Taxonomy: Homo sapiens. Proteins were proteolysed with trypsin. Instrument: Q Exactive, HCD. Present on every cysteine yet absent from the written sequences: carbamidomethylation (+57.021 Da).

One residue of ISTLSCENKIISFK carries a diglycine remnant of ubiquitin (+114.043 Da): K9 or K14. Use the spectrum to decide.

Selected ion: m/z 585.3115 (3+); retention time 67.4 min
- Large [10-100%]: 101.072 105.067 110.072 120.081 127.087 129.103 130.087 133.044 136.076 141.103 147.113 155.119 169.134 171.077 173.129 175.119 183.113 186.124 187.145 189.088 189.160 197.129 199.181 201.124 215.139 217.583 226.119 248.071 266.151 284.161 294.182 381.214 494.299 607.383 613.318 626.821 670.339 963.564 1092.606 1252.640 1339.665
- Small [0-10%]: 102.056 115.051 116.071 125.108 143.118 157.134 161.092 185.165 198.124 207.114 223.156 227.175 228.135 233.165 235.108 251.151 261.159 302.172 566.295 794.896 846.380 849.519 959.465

The position is K9, as in ISTLSCENK[+114.0429]IISFK. Localization to K9 is in line with y1 at 147.113, y3 at 381.214 and y4 at 494.299; localization to K14 is not.

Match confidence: confident, 99%
Matched peaks: imm E = 102.06 | imm F = 120.08 | y1-H2O = 129.10 | y1-NH3 = 130.09 | imm C(cam) = 133.04 | y1 = 147.11 | ST-CO internal = 161.09 | ST-H2O internal = 171.08 | a2 = 173.13 | b2-H2O = 183.11 | TL-CO internal = 187.15 | ST internal = 189.09 | TL-H2O internal = 197.13 | II-CO internal = 199.18 | b2 = 201.12 | SF-CO internal = 207.11 | TL internal = 215.14 | II internal = 227.18 | SF internal = 235.11 | SC internal = 248.07 | b3-H2O = 284.16 | y2 = 294.18 | b3 = 302.17 | y3 = 381.21 | y4 = 494.30 | y5 = 607.38 | y9^2+ = 626.82 | y10^2+ = 670.34 | y6 = 849.52 | y7 = 963.56 | y8 = 1092.61 | y9 = 1252.64 | y10 = 1339.67